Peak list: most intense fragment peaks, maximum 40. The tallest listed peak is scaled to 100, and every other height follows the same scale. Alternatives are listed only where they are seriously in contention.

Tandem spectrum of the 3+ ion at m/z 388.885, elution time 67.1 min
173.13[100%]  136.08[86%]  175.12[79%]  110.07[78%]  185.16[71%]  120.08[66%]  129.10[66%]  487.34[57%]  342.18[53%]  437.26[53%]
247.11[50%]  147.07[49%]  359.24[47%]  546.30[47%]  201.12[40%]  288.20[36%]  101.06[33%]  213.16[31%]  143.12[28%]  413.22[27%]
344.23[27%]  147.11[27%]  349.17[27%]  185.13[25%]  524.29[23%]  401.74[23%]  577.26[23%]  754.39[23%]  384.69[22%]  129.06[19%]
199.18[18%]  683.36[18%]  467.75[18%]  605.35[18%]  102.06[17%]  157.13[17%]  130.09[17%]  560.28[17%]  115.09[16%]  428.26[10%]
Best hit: QYADTVKALR
Confidence in the match: confident, 99%
Alternative assignments: none found
Modified residues: none | Species: Homo sapiens | Stretches of unproven order: Q1-Y2, T5-V6
Assigned peaks: [(175.12, "y1"), (288.20, "y2"), (359.24, "y3"), (487.34, "y4"), (344.23, "y6++"), (401.74, "y7++"), (437.26, "y8++"), (428.26, "y8-H2O++"), (136.08, "immonium Y")]

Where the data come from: The sample comes from Homo sapiens. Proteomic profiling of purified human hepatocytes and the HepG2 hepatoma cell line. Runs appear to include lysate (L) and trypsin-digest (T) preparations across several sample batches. Experimental condition: method: Q Exactive, LC-MS/MS. Proteolytic enzyme: trypsin. Fragmentation method: HCD.